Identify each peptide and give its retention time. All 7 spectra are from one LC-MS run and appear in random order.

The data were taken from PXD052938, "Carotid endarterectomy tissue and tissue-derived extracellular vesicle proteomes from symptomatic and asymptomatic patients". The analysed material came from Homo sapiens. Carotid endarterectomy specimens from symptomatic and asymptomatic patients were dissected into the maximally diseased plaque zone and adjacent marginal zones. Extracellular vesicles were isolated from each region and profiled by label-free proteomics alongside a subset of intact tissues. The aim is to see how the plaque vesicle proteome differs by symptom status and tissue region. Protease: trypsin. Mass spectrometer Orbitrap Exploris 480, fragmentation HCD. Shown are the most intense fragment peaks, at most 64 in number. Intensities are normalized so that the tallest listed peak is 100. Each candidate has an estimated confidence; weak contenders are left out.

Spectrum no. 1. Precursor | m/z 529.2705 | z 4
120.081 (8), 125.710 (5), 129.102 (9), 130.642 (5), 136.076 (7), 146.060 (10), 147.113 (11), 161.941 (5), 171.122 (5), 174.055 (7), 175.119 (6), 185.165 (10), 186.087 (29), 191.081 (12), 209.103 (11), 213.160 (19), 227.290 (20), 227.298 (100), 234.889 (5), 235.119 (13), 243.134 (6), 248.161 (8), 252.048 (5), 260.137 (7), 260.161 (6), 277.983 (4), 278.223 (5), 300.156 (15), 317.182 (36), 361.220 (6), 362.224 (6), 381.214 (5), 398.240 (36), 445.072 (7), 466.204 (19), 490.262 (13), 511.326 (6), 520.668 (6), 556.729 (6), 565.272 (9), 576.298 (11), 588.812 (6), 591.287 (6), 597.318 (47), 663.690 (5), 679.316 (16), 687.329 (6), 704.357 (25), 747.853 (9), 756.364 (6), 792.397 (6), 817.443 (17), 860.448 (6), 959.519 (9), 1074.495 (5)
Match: AHQEVNLEPHVQEIEVSR
ID confidence: very strong, 99%
Also possible: none
Labelled peaks:
mz,ion
175.119,y_1
209.103,b_2
361.220,y_3
466.204,b_4
490.262,y_4
565.272,b_5
591.287,internal-PHVQE
597.318,y_10²⁺
679.316,b_6
747.853,b_13-NH3²⁺
756.364,b_13²⁺
792.397,b_7
860.448,y_7
959.519,y_8
RT: 33.8 min

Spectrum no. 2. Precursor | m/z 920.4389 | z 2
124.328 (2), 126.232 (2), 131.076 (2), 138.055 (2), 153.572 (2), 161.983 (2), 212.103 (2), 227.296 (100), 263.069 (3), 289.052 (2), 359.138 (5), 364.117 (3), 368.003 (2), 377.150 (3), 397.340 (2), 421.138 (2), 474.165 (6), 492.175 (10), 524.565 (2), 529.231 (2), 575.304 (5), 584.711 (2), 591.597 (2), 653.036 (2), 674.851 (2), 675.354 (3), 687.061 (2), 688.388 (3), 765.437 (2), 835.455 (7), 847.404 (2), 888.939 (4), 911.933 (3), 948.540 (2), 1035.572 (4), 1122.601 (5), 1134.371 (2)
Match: AGTM(+15.99)DPESSIFIEDAIK
ID confidence: very strong, 99%
Also possible: none
Labelled peaks:
mz,ion
212.103,b_3-H2O
359.138,b_4-H2O
364.117,internal-TM(+15.99)D
377.150,b_4
421.138,internal-GTM(+15.99)D
474.165,b_5-H2O
492.175,b_5
575.304,y_5
674.851,y_12²⁺
675.354,y_12²⁺+i
688.388,y_6
835.455,y_7
847.404,y_15-H2O²⁺
911.933,precursor-NH3²⁺
948.540,y_8
1035.572,y_9
1122.601,y_10
RT: 61.1 min

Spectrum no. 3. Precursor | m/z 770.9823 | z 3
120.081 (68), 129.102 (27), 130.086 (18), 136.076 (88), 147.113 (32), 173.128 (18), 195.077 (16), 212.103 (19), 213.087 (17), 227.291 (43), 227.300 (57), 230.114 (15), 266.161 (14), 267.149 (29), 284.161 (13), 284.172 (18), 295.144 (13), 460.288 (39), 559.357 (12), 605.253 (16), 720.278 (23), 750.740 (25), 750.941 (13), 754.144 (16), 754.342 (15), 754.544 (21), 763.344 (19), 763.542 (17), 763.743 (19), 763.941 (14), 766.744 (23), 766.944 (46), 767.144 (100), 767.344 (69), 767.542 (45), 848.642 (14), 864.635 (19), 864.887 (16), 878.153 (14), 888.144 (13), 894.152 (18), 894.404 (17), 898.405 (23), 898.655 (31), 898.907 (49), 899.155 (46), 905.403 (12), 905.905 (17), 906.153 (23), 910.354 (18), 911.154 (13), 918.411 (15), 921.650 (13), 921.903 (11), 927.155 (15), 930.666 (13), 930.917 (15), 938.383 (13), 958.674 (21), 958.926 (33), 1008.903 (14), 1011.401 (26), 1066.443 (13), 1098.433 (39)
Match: FFTSHNGM(+15.99)QFSTW(+3.99)DNDNDK
ID confidence: strong, 85%
Also possible: other - very weak, 15%
Labelled peaks:
mz,ion
120.081,immonium F
129.102,y_1-H2O
130.086,y_1-NH3
147.113,y_1
267.149,a_2
295.144,b_2
605.253,y_5
720.278,y_6
910.354,y_7
938.383,b_8
1008.903,y_17²⁺
1011.401,y_8
1066.443,b_9
1098.433,y_9
RT: 37.1 min

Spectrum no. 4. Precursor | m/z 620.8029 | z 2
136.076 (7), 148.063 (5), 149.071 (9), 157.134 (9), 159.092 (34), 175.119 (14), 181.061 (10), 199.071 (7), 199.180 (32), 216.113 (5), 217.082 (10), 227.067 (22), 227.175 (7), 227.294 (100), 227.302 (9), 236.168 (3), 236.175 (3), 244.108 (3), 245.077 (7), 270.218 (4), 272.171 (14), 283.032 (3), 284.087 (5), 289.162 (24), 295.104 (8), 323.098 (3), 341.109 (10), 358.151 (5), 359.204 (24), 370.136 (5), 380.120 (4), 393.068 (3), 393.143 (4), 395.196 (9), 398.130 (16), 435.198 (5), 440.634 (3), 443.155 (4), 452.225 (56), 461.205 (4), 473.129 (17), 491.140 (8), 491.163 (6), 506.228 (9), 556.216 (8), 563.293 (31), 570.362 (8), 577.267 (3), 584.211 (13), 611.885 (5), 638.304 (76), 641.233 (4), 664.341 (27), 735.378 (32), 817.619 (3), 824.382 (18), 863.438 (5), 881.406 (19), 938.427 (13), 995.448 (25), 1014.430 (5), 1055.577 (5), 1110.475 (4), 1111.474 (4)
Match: LIC(+47.98)QATGFSPR
ID confidence: strong, 90%
Also possible: none
Labelled peaks:
mz,ion
175.119,y_1
199.180,a_2
227.175,b_2
272.171,y_2
359.204,y_3
393.143,internal-IC(+47.98)Q
506.228,b_4
563.293,y_5
577.267,b_5
664.341,y_6
735.378,y_7
863.438,y_8
1014.430,y_9
RT: 45.9 min

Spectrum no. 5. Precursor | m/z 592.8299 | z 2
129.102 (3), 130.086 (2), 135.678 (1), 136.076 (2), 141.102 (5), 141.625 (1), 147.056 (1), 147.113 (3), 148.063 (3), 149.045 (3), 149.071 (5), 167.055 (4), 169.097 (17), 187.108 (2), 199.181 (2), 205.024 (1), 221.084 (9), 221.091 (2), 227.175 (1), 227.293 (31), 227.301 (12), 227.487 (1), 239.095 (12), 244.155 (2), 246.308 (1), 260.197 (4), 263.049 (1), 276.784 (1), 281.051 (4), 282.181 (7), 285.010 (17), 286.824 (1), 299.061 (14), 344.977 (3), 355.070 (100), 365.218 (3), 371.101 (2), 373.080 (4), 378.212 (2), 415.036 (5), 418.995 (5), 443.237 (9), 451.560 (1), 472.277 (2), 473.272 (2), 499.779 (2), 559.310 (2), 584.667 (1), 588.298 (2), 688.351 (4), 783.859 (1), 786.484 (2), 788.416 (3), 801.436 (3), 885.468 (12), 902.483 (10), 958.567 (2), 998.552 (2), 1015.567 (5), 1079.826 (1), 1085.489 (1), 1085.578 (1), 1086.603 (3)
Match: VSLPSLDPASAK
ID confidence: very strong, 99%
Also possible: none
Labelled peaks:
mz,ion
129.102,y_1-H2O
130.086,y_1-NH3
147.113,y_1
169.097,b_2-H2O
187.108,b_2
282.181,b_3-H2O
443.237,y_9²⁺
473.272,y_5
499.779,y_10²⁺
588.298,y_6
788.416,y_8
885.468,y_9
998.552,y_10
1085.578,y_11
RT: 45.1 min

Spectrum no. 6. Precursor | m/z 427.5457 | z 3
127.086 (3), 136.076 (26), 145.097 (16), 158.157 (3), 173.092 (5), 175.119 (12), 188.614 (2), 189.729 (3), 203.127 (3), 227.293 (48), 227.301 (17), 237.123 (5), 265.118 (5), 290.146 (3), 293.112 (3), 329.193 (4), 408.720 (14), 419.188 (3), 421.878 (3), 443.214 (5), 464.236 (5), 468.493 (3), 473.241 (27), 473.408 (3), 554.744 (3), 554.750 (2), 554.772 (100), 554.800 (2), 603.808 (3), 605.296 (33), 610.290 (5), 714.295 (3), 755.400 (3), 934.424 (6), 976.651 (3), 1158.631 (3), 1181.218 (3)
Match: ATYELQREDR
ID confidence: very strong, 99%
Also possible: none
Labelled peaks:
mz,ion
136.076,immonium Y
145.097,a_2
173.092,b_2
175.119,y_1
237.123,internal-TY-CO
265.118,internal-TY
290.146,y_2
293.112,internal-YE
408.720,y_6²⁺
419.188,y_3
464.236,y_7-H2O²⁺
473.241,y_7²⁺
554.772,y_8²⁺
605.296,y_9²⁺
RT: 11.8 min

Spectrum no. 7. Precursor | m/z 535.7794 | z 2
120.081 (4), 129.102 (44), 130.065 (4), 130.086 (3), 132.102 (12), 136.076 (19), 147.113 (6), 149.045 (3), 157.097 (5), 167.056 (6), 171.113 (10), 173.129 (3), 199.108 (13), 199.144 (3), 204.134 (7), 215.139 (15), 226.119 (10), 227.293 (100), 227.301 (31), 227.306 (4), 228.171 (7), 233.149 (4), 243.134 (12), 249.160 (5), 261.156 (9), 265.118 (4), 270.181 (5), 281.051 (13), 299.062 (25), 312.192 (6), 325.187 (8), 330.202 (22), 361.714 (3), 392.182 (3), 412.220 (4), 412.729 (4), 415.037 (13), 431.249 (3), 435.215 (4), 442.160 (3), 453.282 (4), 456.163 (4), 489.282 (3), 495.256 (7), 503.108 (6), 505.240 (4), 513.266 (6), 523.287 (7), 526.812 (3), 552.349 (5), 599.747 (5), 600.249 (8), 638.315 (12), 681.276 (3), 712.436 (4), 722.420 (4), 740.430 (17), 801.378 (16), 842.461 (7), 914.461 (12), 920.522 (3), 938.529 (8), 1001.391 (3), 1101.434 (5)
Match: GVLYDYVNK
ID confidence: very strong, 99%
Also possible: none
Labelled peaks:
mz,ion
129.102,a_2
130.086,y_1-NH3
136.076,immonium Y
147.113,y_1
157.097,b_2
261.156,y_2
270.181,b_3
392.182,internal-LYD
442.160,internal-YDY
523.287,y_4
638.315,y_5
801.378,y_6
914.461,y_7
RT: 36.0 min